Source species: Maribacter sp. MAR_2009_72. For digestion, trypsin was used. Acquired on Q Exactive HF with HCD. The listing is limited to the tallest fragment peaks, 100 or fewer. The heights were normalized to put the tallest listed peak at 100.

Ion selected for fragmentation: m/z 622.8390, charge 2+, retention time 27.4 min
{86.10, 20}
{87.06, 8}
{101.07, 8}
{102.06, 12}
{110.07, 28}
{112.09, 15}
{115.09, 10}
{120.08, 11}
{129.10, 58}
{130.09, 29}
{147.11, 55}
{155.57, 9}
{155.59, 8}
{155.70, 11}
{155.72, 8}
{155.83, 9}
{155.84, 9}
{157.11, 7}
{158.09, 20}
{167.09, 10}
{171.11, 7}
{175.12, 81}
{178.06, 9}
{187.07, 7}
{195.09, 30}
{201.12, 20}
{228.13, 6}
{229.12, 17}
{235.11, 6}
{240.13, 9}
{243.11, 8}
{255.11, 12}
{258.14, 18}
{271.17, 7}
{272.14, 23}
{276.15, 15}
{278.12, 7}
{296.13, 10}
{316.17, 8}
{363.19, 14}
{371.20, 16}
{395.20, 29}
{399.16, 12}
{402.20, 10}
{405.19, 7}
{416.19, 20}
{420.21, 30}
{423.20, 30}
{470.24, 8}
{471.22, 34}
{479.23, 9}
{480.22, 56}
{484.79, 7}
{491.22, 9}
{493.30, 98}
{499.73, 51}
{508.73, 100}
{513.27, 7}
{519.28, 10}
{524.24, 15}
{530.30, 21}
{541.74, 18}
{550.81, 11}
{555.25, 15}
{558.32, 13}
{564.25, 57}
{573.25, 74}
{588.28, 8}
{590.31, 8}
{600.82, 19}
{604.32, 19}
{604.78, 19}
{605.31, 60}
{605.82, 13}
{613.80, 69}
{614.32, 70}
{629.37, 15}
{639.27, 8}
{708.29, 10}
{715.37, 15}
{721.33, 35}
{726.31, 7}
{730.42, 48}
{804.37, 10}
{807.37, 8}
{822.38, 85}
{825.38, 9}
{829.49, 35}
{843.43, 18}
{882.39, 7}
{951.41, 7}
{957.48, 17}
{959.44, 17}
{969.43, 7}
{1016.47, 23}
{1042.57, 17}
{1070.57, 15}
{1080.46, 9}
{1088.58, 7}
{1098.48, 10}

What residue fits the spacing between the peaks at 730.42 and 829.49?
The peaks are 99.07 apart, matching valine (V) with residue mass 99.07.

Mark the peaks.
175.12 = y1 +R, 530.30 = y4 +QNL, 629.37 = y5 +V, 730.42 = y6 +T, 829.49 = y7 +V, 493.30 = y8++ +R, 550.81 = y9++ +D, 416.19 = b4, 715.37 = b7 +VTV, 843.43 = b8 +Q, 957.48 = b9 +N, 1070.57 = b10 +L, 157.11 = y1-H2O, 158.09 = y1-NH3, 271.17 = y2-NH3, 513.27 = y4-NH3, 484.79 = y8-NH3++, 399.16 = b4-NH3, 470.24 = b9-H2O++, 1042.57 = a10, 614.32 = p-NH3++, 371.20 = int. DRV, 86.10 = imm L/I, 87.06 = imm N, 101.07 = imm Q, 112.09 = imm R-NH3

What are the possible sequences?
1. GSDRVTVQNLR [firm, 99%]

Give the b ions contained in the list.
b4, b7, b8, b9 and b10.

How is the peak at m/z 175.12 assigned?
mz=175.12; ion=y1; description=the last residue (R), charge 1+